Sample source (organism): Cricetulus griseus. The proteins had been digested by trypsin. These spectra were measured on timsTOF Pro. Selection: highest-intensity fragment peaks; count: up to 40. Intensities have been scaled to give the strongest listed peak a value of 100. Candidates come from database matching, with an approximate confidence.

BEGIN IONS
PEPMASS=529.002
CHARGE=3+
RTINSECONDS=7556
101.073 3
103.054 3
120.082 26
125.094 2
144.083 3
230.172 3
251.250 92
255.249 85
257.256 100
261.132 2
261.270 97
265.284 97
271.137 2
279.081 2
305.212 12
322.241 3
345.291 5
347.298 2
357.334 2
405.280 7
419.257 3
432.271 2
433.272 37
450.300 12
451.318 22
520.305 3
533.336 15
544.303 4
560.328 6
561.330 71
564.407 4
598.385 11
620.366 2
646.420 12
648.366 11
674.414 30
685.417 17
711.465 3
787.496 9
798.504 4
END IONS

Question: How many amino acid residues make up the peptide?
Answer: 8 amino acid residues.

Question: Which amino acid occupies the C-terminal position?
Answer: The residue is lysine (K).

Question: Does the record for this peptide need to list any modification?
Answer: Yes. Mods: a TMTpro tag on the N-terminus and a TMTpro tag on K8.

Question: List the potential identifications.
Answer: (+304.21)-QQILLSFK(+304.21)
ID confidence: very high
Could also be: n/a

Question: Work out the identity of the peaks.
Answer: 120.082: Imm-F, 305.212: tag ion, 405.280: a1+, 433.272: b1+, 451.318: y1+, 533.336: a2+, 544.303: b2-NH3+, 561.330: b2+, 598.385: y2+, 646.420: a3+, 674.414: b3+, 685.417: y3+, 787.496: b4+, 798.504: y4+